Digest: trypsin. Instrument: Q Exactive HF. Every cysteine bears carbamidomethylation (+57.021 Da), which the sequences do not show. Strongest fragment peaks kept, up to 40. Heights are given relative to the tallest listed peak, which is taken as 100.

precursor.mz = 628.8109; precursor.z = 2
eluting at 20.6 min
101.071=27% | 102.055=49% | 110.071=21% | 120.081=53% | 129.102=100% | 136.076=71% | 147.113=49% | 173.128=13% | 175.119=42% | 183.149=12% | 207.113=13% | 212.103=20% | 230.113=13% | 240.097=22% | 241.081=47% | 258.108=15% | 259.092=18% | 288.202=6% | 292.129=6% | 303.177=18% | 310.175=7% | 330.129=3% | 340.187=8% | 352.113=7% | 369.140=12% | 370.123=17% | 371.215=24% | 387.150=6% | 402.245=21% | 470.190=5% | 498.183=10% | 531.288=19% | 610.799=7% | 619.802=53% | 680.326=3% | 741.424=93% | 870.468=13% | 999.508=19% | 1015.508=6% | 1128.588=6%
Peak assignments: 175.119 [y1+] | 303.177 [y2+] | 402.245 [y3+] | 531.288 [y4+] | 741.424 [y6+] | 371.215 [y6++] | 870.468 [y7+] | 999.508 [y8+] | 258.108 [b2+] | 387.150 [b3+] | 240.097 [b2-H2O+] | 241.081 [b2-NH3+] | 369.140 [b3-H2O+] | 370.123 [b3-NH3+] | 498.183 [b4-H2O+] | 101.071 [a1+] | 230.113 [a2+] | 619.802 [p-H2O++] | 259.092 [EE internal] | 340.187 [EPL internal] | 102.055 [imm. E]
Leading candidate: QEEEPLEVQR
Confidence: 99%
PTMs: none
Elemental formula: C52H85N15O21
Error: +2.2 ppm
Matched intensity: 57%
Bonds covered: 7 of 9
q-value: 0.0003